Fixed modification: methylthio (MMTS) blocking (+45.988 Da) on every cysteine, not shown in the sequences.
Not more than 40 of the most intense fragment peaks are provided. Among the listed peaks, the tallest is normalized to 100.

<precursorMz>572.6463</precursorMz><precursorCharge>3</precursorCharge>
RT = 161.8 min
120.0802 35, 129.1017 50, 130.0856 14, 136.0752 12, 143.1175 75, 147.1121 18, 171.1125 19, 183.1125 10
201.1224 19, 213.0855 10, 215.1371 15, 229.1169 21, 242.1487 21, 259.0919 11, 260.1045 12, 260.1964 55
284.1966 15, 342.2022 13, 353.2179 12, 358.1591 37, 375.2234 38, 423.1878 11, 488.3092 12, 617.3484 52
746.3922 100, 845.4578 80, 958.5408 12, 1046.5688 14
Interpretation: GLLQMQSLVEELDLK, 0.99
Modified residues: none; Molecular formula: C75H130N18O25S; Mass error: -0.3 ppm; Intensity explained: 86%; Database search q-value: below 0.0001; Organism: Saccharomyces cerevisiae; Neutral mass: 1714.917 Da; Order not fixed by the main ion series: G1-L2, Q4-S7
Matched peaks: y1-H2O = 129.1017 | y1-NH3 = 130.0856 | a2 = 143.1175 | y1 = 147.1121 | b2 = 171.1125 | internal SL-H2O = 183.1125 | internal SL = 201.1224 | internal VE = 229.1169 | internal LQ = 242.1487 | internal EE = 259.0919 | internal QM = 260.1045 | y2 = 260.1964 | b3 = 284.1966 | internal LVE = 342.2022 | internal VEE = 358.1591 | y3 = 375.2234 | y4 = 488.3092 | y5 = 617.3484 | y6 = 746.3922 | y7 = 845.4578 | y8 = 958.5408

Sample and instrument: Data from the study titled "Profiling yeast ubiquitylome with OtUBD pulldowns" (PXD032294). Sample species: Saccharomyces cerevisiae. Recorded for this sample: material: whole cell lysate, affinity pulldown eluate; medium: YPD; time: mid-exponential phase. The protease used was trypsin. Instrument | Q Exactive.